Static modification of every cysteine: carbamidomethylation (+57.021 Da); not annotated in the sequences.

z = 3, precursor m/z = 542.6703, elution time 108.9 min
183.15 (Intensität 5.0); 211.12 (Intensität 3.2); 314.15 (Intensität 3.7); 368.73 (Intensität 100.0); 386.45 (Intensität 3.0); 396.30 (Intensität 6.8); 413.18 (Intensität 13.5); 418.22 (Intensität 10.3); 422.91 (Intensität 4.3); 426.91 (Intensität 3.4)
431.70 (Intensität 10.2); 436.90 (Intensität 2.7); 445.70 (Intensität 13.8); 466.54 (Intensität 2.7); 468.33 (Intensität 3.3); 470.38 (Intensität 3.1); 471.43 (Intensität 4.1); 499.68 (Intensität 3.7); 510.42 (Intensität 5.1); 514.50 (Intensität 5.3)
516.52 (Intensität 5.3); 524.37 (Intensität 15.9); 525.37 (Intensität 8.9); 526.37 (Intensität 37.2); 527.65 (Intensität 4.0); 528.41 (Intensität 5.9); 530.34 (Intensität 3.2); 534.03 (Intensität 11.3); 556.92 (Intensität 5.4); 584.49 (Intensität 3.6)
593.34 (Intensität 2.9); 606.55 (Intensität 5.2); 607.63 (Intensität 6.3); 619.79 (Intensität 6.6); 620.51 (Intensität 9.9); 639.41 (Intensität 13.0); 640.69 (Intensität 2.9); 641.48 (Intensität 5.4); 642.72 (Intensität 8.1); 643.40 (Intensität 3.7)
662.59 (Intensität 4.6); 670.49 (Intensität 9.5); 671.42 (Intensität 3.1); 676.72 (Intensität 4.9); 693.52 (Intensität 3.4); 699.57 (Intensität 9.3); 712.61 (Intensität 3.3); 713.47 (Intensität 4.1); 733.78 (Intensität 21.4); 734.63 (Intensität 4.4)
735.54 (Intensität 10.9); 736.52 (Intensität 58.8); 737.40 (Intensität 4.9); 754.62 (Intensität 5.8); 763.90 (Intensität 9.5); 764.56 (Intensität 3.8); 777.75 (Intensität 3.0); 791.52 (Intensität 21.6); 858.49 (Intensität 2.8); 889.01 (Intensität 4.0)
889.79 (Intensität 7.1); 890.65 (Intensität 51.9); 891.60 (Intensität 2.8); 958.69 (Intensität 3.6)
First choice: LK[+8.0142]LAEVEVPIIVER[+10.0083]
Conf.: 99%
Modifications: a heavy SILAC label on K2 and a heavy SILAC label on R14
Theoretical neutral mass: 1624.9883 Da
Error: +0.5 ppm
Cleavages seen: 7 of 13
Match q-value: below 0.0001
Protein's organism: Staphylococcus aureus
Order taken from the database: L1-V6, E13-R14
Identified fragments:
183.15 (Intensität 5.0) "?"; 211.12 (Intensität 3.2) "?"; 314.15 (Intensität 3.7) "y2"; 368.73 (Intensität 100.0) "y6^2+"; 386.45 (Intensität 3.0) "?"; 396.30 (Intensität 6.8) "?"; 413.18 (Intensität 13.5) "y3"; 418.22 (Intensität 10.3) "y7^2+"; 422.91 (Intensität 4.3) "?"; 426.91 (Intensität 3.4) "?"
431.70 (Intensität 10.2) "?"; 436.90 (Intensität 2.7) "?"; 445.70 (Intensität 13.8) "b8^2+"; 466.54 (Intensität 2.7) "?"; 468.33 (Intensität 3.3) "?"; 470.38 (Intensität 3.1) "?"; 471.43 (Intensität 4.1) "?"; 499.68 (Intensität 3.7) "?"; 510.42 (Intensität 5.1) "?"; 514.50 (Intensität 5.3) "?"
516.52 (Intensität 5.3) "?"; 524.37 (Intensität 15.9) "?"; 525.37 (Intensität 8.9) "?"; 526.37 (Intensität 37.2) "y4"; 527.65 (Intensität 4.0) "?"; 528.41 (Intensität 5.9) "?"; 530.34 (Intensität 3.2) "?"; 534.03 (Intensität 11.3) "?"; 556.92 (Intensität 5.4) "?"; 584.49 (Intensität 3.6) "?"
593.34 (Intensität 2.9) "?"; 606.55 (Intensität 5.2) "?"; 607.63 (Intensität 6.3) "?"; 619.79 (Intensität 6.6) "?"; 620.51 (Intensität 9.9) "?"; 639.41 (Intensität 13.0) "y5"; 640.69 (Intensität 2.9) "?"; 641.48 (Intensität 5.4) "?"; 642.72 (Intensität 8.1) "?"; 643.40 (Intensität 3.7) "?"
662.59 (Intensität 4.6) "b6"; 670.49 (Intensität 9.5) "?"; 671.42 (Intensität 3.1) "?"; 676.72 (Intensität 4.9) "?"; 693.52 (Intensität 3.4) "?"; 699.57 (Intensität 9.3) "?"; 712.61 (Intensität 3.3) "?"; 713.47 (Intensität 4.1) "?"; 733.78 (Intensität 21.4) "?"; 734.63 (Intensität 4.4) "?"
735.54 (Intensität 10.9) "?"; 736.52 (Intensität 58.8) "y6"; 737.40 (Intensität 4.9) "y6 isotope"; 754.62 (Intensität 5.8) "?"; 763.90 (Intensität 9.5) "?"; 764.56 (Intensität 3.8) "?"; 777.75 (Intensität 3.0) "?"; 791.52 (Intensität 21.6) "b7"; 858.49 (Intensität 2.8) "?"; 889.01 (Intensität 4.0) "?"
889.79 (Intensität 7.1) "?"; 890.65 (Intensität 51.9) "b8"; 891.60 (Intensität 2.8) "b8 isotope"; 958.69 (Intensität 3.6) "?"

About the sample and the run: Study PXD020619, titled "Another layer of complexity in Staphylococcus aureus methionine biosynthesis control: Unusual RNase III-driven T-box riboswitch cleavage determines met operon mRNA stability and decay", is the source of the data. Organism(s): Staphylococcus aureus subsp. aureus str. Newman. Proteins were subjected to digestion with trypsin. Acquired with CID fragmentation. Expect fragment mass errors of up to 0.5 m/z.